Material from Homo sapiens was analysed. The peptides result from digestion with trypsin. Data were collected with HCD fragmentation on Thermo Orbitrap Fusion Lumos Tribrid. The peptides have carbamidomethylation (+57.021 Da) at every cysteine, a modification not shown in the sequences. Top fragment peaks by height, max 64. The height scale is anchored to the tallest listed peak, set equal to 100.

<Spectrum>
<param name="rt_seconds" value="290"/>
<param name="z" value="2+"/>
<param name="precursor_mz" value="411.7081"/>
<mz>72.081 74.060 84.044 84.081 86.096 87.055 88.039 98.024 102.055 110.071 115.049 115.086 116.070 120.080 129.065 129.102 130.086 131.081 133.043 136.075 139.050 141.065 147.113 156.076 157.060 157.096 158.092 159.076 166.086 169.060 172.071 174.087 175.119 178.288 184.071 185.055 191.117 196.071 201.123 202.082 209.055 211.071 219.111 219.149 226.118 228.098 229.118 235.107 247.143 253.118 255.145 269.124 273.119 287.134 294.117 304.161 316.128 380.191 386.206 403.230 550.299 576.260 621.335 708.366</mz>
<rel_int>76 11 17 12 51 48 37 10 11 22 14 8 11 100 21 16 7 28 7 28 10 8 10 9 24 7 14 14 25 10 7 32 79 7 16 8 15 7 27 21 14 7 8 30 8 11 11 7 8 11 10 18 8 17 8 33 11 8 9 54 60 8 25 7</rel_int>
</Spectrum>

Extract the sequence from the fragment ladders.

The 2+ precursor at m/z 411.7081 corresponds to a neutral mass of 821.402 Da.

y series from the C-terminal end, starting value H2O + H+ (19.018):
y1 175.119: +156.101 = R
y 550.299: +375.180 = a stretch of undetermined residues
y 708.366: +158.067 = perhaps A + S, or G + T (order unknown)
Delta (MH+ - last y): 114.04 = N

b ions, from the N-terminus, starting at a proton (1.007):
b2 172.071: +171.064 = perhaps G + N (order unknown)
b3 273.119: +101.048 = T
b4 386.206: +113.087 = L/I
Whole peptide (MH+, less water) minus the last b ion: 418.19 = a stretch of undetermined residues

Joining the ladders at b 172.071 and y 708.366: 57.02 = G
Joining the ladders at b 386.206 and y 175.119: 262.09 = perhaps D + F, or M + M (order unknown)

Together the steps give NGTL[gap 262.09]R, with each open stretch written as its mass. L is written for L/I.

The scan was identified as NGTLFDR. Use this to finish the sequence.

The gap of 262.09 is FD, calculated 262.095.
Its calculated mass is 821.403 Da, and the precursor gives 821.402.

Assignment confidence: 0.85
Labelled peaks: [(175.119, "y1"), (550.299, "y4"), (708.366, "y6"), (172.071, "b2"), (273.119, "b3"), (386.206, "b4"), (158.092, "y1-17"), (87.055, "a1"), (74.060, "imm(T)"), (86.096, "imm(L/I)"), (88.039, "imm(D)"), (120.080, "imm(F)")]